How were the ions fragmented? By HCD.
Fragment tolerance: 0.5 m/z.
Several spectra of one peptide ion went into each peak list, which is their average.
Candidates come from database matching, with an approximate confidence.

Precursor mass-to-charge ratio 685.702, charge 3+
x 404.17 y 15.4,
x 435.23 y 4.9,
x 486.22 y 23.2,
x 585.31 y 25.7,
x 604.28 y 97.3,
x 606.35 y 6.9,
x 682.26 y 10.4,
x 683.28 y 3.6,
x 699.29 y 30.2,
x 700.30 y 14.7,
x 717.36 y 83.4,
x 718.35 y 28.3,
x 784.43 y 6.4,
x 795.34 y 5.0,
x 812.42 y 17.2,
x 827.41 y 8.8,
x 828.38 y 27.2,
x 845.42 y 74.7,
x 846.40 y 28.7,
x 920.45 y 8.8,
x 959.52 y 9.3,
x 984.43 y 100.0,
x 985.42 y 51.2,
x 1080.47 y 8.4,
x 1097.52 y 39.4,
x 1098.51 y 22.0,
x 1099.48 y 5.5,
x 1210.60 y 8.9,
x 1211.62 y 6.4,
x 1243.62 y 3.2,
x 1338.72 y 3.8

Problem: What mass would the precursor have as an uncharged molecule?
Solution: Applying (m/z − 1.00728) × 3 yields 2054.084 Da.

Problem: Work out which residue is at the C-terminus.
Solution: R, that is, arginine.

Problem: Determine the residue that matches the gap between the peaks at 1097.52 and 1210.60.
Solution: The spacing comes out at 113.08. That corresponds to leucine or isoleucine (L/I), residue mass 113.08.

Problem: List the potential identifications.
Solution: {"PGALM[Oxidation]VNIGDLLQLVTNDR": 0.98}

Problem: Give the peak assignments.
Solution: 984.43 [b10], 604.28 [y5], 717.36 [y6], 845.42 [y7], 985.42 [b10 isotope], 1097.52 [b11], 699.29 [b7], 846.40 [y7 isotope], 718.35 [y6 isotope], 828.38 [y7-NH3], 585.31 [b6], 486.22 [b5], 1098.51 [b11 isotope], 812.42 [b8], 404.17 [y3], 682.26 [b7-NH3], 1210.60 [b12], 827.41 [y7-H2O], 1080.47 [b11-NH3], 784.43 [a8], 1211.62 [b12 isotope], 795.34 [b8-NH3], 435.23 [b9 2+], 1338.72 [b13], 683.28 [b7-NH3 isotope], 1243.62 [y11]